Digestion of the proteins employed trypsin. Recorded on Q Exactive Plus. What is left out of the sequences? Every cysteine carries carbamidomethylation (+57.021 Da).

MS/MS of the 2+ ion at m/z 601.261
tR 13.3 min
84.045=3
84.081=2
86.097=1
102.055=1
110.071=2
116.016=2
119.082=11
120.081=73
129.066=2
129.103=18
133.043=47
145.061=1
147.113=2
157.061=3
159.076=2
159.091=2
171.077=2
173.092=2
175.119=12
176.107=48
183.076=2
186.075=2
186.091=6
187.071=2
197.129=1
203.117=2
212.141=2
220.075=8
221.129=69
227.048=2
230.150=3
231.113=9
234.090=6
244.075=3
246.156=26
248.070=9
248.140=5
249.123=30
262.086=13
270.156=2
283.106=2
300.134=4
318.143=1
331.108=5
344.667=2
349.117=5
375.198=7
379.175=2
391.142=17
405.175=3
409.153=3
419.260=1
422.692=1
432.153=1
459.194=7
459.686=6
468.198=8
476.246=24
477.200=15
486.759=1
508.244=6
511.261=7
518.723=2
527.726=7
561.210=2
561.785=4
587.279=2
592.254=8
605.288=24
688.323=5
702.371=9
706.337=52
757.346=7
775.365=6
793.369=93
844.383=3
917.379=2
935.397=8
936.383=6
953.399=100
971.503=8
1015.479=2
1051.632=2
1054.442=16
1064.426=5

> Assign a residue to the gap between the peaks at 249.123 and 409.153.
The spacing comes out at 160.030. That corresponds to cysteine (C) with carbamidomethylation, residue mass 160.031.

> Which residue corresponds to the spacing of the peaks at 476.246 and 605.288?
The gap comes to 129.042. The residue that fits is glutamate (E), residue mass 129.043.

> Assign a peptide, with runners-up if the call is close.
FTCSTETEAR, probability 0.99

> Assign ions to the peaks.
84.045 → Imm-E-18
102.055 → Imm-E
120.081 → Imm-F
133.043 → Imm-C(cam)
175.119 → y1
220.075 → int(CS-28)
221.129 → a2
231.113 → b2-18
234.090 → int(TC-28)
244.075 → int(TC-18)
246.156 → y2
248.070 → int(CS)
249.123 → b2
262.086 → int(TC)
331.108 → int(TCS-18)
344.667 → y6-18^2
349.117 → int(TCS)
375.198 → y3
391.142 → b3-18
409.153 → b3
468.198 → y8-18^2
476.246 → y4
477.200 → y8^2
518.723 → y9-18^2
527.726 → y9^2
587.279 → y5-18
592.254 → p-18^2
605.288 → y5
688.323 → y6-18
706.337 → y6
775.365 → y7-18
793.369 → y7
935.397 → y8-18
953.399 → y8
1054.442 → y9

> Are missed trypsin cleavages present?
Missed cleavages: none.